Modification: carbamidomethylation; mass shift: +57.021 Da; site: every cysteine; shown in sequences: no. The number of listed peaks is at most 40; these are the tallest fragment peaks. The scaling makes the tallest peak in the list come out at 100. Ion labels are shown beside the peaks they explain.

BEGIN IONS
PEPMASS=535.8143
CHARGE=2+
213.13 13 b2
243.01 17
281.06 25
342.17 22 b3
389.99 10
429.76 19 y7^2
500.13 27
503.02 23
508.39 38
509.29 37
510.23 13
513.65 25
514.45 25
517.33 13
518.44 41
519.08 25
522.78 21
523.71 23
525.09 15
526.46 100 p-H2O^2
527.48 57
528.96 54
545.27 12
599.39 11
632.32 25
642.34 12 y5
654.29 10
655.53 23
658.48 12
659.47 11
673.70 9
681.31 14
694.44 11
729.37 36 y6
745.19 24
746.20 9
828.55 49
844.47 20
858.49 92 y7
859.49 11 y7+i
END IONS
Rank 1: P(ox)VESP(ox)KILR - very strong
Modifications: oxidation on P1 and oxidation on P5 | Molecular formula: C47H83N13O15 | Precursor mass error: +0.8 ppm | Share of listed intensity explained: 30% | Neutral mass: 1069.614 Da

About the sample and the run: The sample under study is from Homo sapiens. Sample conditions: strain: BT474; material: isolated integrin-associated adhesion complexes. Measurements were performed with LTQ FT as the instrument. Fragment m/z values are accurate only to about 0.5.